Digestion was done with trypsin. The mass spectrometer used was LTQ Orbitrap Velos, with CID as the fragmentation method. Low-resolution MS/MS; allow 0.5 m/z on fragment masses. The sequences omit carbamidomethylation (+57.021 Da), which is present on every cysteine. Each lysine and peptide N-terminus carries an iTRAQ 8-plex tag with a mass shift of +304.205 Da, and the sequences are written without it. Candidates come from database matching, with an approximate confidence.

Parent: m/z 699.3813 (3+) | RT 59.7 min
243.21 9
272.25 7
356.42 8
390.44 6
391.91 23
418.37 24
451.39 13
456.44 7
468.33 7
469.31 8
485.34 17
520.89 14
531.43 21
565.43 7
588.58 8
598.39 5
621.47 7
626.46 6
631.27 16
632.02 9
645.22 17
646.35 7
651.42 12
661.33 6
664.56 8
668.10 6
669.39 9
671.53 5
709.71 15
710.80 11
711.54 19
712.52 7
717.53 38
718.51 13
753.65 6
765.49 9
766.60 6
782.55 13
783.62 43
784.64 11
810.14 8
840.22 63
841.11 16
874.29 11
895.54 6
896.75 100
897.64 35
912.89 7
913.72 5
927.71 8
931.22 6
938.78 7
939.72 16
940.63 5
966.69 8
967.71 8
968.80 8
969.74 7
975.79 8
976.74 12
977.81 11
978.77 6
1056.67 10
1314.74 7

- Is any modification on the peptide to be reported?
  No, nothing to report.

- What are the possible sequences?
  LLGEPLEEEAPEGRPR
Certainty: 99%

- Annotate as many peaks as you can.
  y4++ at 243.21 | y2+ at 272.25 | y6++ at 356.42 | a1+ at 390.44 | y7++ at 391.91 | b1+ at 418.37 | y8++ at 456.44 | y4-NH3+ at 468.33 | y4+ at 485.34 | y9++ at 520.89 | b2+ at 531.43 | b3+ at 588.58 | y6+ at 711.54 | y6+ iso1 at 712.52 | b4+ at 717.53 | b4+ iso1 at 718.51 | y7-NH3+ at 765.49 | y7+ at 782.55 | y14++ at 783.62 | y15++ at 840.22 | b6+ at 927.71 | b7+ at 1056.67 | b9+ at 1314.74

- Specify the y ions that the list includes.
  y2, y4, y6, y7, y8, y9, y14 and y15.